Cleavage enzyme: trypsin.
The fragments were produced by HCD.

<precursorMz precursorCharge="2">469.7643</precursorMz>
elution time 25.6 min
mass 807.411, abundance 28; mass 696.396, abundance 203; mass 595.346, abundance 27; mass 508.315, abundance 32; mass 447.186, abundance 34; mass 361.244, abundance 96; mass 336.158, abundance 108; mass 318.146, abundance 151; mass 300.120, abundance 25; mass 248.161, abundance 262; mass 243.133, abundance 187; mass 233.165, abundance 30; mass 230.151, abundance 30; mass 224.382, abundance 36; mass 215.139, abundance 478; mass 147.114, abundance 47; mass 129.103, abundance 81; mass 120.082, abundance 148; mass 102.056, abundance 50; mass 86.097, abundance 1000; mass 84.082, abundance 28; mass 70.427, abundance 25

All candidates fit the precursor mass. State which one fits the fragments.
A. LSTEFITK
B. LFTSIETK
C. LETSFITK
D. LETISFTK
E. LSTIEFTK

C (LETSFITK).

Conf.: secure, 99%
Assignments: y1 = 147.114, y2 = 248.161, y3 = 361.244, y4 = 508.315, y5 = 595.346, y6 = 696.396, b2 = 243.133, y1-H2O = 129.103, y2-H2O = 230.151, a2 = 215.139, internal TSF-H2O = 318.146, internal TSF = 336.158, immonium K-NH3 = 84.082, immonium L/I = 86.097, immonium E = 102.056, immonium F = 120.082